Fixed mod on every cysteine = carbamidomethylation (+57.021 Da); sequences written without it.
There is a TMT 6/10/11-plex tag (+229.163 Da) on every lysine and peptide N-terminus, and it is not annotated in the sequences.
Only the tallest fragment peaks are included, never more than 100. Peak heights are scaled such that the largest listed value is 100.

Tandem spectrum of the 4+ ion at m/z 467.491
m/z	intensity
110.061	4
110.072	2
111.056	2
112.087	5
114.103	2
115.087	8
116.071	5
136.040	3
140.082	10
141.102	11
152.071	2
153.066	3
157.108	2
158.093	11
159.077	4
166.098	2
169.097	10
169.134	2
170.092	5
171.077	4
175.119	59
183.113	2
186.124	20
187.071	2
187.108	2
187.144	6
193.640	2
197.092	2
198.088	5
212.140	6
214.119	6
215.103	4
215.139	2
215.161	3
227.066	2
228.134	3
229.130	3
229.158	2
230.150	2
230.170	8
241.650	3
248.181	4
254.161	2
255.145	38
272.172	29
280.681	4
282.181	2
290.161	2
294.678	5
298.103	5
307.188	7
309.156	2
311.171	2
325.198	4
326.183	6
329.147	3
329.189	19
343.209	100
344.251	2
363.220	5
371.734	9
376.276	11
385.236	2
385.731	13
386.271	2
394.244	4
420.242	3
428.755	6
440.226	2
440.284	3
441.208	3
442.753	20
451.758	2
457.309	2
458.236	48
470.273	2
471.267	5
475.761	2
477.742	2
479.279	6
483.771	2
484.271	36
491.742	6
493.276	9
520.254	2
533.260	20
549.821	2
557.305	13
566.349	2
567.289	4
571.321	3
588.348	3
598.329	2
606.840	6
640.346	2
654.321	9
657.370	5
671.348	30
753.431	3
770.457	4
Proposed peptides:
* RAMS[+79.9663]LNTLNVDAPR | confident
Formula: C72[13C]4H133N23[15N]O26PS | Matched intensity: 72% | Backbone bonds with an ion: 10 of 13 | Precursor neutral mass: 1865.935 Da | Order taken from the database: S4-N6, T7-L8
Fragment assignments:
175.119 → y1 +R
272.172 → y2 +P
343.209 → y3 +A
458.236 → y4 +D
557.305 → y5 +V
671.348 → y6 +N
386.271 → b1 +R
193.640 → b1^2+
457.309 → b2 +A
229.158 → b2^2+
588.348 → b3 +M
294.678 → b3^2+
491.742 → b6^2+ +S[+79.9663]LN
157.108 → y1-H2O
158.093 → y1-NH3
254.161 → y2-H2O
255.145 → y2-NH3
325.198 → y3-H2O
326.183 → y3-NH3
440.226 → y4-H2O
441.208 → y4-NH3
654.321 → y6-NH3
440.284 → b2-NH3
571.321 → b3-NH3
657.370 → b4-H3PO4
329.189 → b4-H3PO4^2+
770.457 → b5-H3PO4
385.731 → b5-H3PO4^2+
442.753 → b6-H3PO4^2+
493.276 → b7-H3PO4^2+
533.260 → b7-H2O^2+
549.821 → b8-H3PO4^2+
606.840 → b9-H3PO4^2+
141.102 → internal AP-CO
159.077 → internal DA-CO
169.097 → internal AP
186.124 → internal NV-CO
187.071 → internal DA
187.108 → internal VD-CO
187.144 → internal TL-CO
214.119 → internal NV
215.103 → internal VD
215.139 → internal TL
228.134 → internal LN
329.147 → internal NVD
112.087 → immonium R-NH3
230.170 → whole tag

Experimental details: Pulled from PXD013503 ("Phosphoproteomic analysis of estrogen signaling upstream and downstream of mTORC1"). Sample from Homo sapiens. Experimental condition: strain: MCF-7; material: cells; mixed conditions: estrogen; estrogen plus rapamycin. Mass spectrometer used: Q Exactive.